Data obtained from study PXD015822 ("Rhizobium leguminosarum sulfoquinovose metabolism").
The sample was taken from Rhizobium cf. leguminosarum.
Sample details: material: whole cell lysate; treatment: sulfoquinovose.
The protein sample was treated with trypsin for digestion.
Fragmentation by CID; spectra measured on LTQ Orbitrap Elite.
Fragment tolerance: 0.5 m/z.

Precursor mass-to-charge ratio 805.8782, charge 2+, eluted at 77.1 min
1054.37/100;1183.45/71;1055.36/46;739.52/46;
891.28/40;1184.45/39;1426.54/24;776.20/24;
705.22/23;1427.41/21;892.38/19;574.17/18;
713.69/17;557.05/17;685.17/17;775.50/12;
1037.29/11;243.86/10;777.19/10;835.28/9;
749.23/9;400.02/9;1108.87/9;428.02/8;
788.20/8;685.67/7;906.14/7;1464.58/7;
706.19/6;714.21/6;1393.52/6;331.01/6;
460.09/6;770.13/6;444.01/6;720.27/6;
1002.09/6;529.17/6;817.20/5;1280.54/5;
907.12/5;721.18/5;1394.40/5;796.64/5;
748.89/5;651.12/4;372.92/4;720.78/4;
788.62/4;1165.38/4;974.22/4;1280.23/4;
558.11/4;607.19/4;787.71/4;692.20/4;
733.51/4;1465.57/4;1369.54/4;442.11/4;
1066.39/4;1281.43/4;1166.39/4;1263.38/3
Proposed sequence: AIGWEYDAMNEIAK
How sure: firm
Molecular formula: C72H107N17O23S; Mass error: -1.7 ppm; Explained intensity: 78%; Cleavages seen: 13 of 13; Observed mass: 1609.742 Da
Fragment matches:
  331.01 y_3
  460.09 y_4
  574.17 y_5
  705.22 y_6
  776.20 y_7
  891.28 y_8
  1054.37 y_9
  1183.45 y_10
  1369.54 y_11
  685.17 y_11^2+
  1426.54 y_12
  713.69 y_12^2+
  770.13 y_13^2+
  428.02 b_4
  557.05 b_5
  720.27 b_6
  835.28 b_7
  906.14 b_8
  1037.29 b_9
  1280.54 b_11
  1393.52 b_12
  1464.58 b_13
  442.11 y_4-18
  1165.38 y_10-18
  817.20 b_7-18
  1263.38 b_11-17
  400.02 a_4
  529.17 a_5
  692.20 a_6
  558.11 b_5 isotope
  706.19 y_6 isotope
  777.19 y_7 isotope
  892.38 y_8 isotope
  907.12 b_8 isotope
  1055.36 y_9 isotope
  1184.45 y_10 isotope
  1281.43 b_11 isotope
  1394.40 b_12 isotope
  1427.41 y_12 isotope
  1465.57 b_13 isotope